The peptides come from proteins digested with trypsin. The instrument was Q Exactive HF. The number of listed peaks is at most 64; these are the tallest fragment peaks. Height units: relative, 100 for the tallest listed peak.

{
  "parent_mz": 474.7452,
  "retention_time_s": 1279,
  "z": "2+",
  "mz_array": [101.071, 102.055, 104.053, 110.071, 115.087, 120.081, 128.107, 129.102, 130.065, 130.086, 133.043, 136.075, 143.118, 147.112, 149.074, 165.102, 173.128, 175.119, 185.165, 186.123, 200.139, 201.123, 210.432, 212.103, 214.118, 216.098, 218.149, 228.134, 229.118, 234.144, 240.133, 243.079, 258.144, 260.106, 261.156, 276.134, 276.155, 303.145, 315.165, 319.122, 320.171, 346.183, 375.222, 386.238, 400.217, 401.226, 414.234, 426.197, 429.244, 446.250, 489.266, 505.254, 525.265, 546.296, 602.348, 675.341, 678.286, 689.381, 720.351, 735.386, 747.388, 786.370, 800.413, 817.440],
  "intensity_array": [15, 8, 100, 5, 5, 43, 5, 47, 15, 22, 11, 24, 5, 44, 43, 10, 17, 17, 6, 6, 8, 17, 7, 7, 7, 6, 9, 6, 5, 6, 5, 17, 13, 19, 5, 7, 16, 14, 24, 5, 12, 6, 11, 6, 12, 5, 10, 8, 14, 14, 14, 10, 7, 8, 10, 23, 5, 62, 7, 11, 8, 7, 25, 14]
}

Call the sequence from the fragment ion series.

In neutral form, the 2+ precursor at m/z 474.7452 has a mass of 947.476 Da.

y series, read from the C-terminus, starting from water plus a proton (19.018):
y1 147.112: +128.094 = K
y2 276.155: +129.043 = E
y3 375.222: +99.067 = V
y4 489.266: +114.044 = N
y5 602.348: +113.082 = L/I
y6 689.381: +87.033 = S
y7 817.440: +128.059 = Q
Final y -> MH+: 131.04 = M

The assignment is MQSLNVEK, and calculation gives its mass as 947.475 Da. Telling L from I takes more than these masses.

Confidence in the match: secure, 99%
Fragment annotation:
y1 147.11
y2 276.16
y3 375.22
y4 489.27
y5 602.35
y6 689.38
y7 817.44
b2 260.11
y1-H2O 129.10
y1-NH3 130.09
y2-H2O 258.14
y7-NH3 800.41
y7-H2O^2+ 400.22
b2-NH3 243.08
internal SLN 315.17
internal SLNV 414.23
immonium Q 101.07
immonium E 102.06
immonium M 104.05